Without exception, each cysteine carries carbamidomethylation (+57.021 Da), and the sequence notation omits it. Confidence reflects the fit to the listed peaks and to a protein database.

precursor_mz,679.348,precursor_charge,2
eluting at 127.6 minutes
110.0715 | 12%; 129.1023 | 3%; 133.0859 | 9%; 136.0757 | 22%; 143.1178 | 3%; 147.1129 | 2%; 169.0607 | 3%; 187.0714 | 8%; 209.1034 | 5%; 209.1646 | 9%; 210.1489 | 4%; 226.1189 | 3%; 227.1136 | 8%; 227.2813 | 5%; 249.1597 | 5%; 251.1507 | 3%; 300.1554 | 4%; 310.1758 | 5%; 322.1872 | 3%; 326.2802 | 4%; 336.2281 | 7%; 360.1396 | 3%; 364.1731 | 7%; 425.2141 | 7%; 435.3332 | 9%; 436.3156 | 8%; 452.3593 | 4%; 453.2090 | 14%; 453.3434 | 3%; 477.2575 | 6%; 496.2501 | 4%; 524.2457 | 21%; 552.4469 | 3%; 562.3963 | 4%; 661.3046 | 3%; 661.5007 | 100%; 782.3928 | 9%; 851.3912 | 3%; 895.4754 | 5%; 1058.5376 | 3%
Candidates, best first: {"EGLYITEEIYK": 0.99}
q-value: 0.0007
From protein: Arginase-1 (Arg1, P07824)
Observed mass: 1356.681 Da
Order not fixed by the main ion series: E1-G2, T6-I9
Assigned peaks:
| m/z | ion |
|---|---|
| 136.0757 | immonium Y |
| 782.3928 | y6 |
| 187.0714 | b2 |
| 310.1758 | y2 |
| 895.4754 | y7 |
| 300.1554 | b3 |
| 169.0607 | b2-H2O |
| 1058.5376 | y8 |
| 129.1023 | y1-H2O |
| 147.1129 | y1 |

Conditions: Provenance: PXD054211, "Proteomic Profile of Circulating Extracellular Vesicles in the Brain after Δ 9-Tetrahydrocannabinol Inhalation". Sample origin: Rattus norvegicus. Experimental condition: strain: Wistar; material: cerebrospinal fluid extracellular vesicles; extract: size-exclusion EV isolation, RIPA lysis, tryptic digest. The protein sample was treated with trypsin for digestion. Analysis was carried out on Q Exactive HF-X.